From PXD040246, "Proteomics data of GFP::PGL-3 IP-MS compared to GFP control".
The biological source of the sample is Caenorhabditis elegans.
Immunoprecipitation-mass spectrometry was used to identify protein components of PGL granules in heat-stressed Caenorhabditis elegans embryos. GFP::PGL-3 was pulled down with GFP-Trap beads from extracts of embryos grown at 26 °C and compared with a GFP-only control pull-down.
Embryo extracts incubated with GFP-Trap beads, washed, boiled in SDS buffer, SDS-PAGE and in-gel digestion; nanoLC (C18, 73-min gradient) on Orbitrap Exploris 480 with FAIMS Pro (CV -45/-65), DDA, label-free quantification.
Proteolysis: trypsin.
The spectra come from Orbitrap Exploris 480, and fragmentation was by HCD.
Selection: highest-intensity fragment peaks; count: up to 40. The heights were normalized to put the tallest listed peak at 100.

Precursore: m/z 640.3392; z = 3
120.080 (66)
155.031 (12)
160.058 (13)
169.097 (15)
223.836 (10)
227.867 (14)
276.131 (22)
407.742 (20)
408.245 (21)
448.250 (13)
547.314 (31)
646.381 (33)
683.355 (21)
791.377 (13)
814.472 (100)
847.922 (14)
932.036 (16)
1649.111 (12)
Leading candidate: MQQLTVFQEPAVVSSVR 90%
Modified residues: none; Matched intensity: 77%; Cleavages seen: 4 of 16; Protein match: U3 small nucleolar RNA-associated protein 15 homolog (CELE_Y23H5B.5, Q9N477); Location: 31-47
Fragment annotation: 120.080 [imm(F)] | 169.097 [PA internal] | 276.131 [FQ internal] | 407.742 [y8^2] | 408.245 [y8^2+i] | 448.250 [y4] | 547.314 [y5] | 646.381 [y6] | 683.355 [b6-H2O] | 814.472 [y8]